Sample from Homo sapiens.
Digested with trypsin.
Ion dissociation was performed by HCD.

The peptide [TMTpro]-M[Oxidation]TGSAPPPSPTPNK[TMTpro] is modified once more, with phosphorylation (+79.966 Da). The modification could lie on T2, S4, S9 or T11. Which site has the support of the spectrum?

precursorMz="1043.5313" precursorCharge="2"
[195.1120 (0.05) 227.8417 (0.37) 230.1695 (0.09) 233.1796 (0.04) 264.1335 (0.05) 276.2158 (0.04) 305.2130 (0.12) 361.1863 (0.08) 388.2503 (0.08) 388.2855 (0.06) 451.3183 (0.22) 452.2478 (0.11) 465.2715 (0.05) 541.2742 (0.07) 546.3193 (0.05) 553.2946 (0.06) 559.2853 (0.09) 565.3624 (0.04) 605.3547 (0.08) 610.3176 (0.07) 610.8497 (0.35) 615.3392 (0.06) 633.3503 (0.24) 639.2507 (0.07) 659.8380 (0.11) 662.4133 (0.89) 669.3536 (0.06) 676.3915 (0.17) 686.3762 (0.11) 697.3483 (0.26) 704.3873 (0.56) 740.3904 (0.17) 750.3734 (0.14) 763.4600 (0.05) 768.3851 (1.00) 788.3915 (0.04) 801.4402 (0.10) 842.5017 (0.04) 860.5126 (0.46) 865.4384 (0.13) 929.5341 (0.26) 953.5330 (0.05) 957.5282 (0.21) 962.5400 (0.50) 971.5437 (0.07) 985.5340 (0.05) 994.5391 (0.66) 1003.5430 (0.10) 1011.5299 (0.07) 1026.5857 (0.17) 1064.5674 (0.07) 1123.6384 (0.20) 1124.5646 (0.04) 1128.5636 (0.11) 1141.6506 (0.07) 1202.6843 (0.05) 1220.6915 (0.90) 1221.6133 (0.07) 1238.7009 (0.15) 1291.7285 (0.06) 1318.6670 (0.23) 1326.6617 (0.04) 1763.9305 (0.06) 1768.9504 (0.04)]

y4 at 763.4600 and y5 at 860.5126: consistent with S9, not with T11. b4 at 697.3483, b5 at 768.3851 and y9 at 1318.6670: consistent with S9, not with S4. Modification at S9 explains b4 at 697.3483, b5 at 768.3851 and y9 at 1318.6670; modification at T2 does not. With the modification at S9, the peptide reads [TMTpro]-M[Oxidation]TGSAPPPS[Phospho]PTPNK[TMTpro].

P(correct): 99%
Labelled peaks: 195.1120 -> int. PP | 305.2130 -> intact tag | 451.3183 -> y1 | 452.2478 -> b1 | 546.3193 -> b3-64 | 553.2946 -> b2 | 565.3624 -> y2 | 610.3176 -> b3 | 610.8497 -> y9-98(2+) | 633.3503 -> b4-64 | 659.8380 -> y9(2+) | 662.4133 -> y3 | 669.3536 -> a4 | 697.3483 -> b4 | 704.3873 -> b5-64 | 740.3904 -> a5 | 750.3734 -> b5-18 | 763.4600 -> y4 | 768.3851 -> b5 | 801.4402 -> b6-64 | 842.5017 -> y5-18 | 860.5126 -> y5 | 865.4384 -> b6 | 929.5341 -> y6-98 | 994.5391 -> p-98(2+) | 1011.5299 -> p-64(2+) | 1026.5857 -> y7-98 | 1123.6384 -> y8-98 | 1124.5646 -> y7 | 1128.5636 -> b9-98 | 1220.6915 -> y9-98 | 1221.6133 -> y8 | 1291.7285 -> y10-98 | 1318.6670 -> y9 | 1326.6617 -> b11-98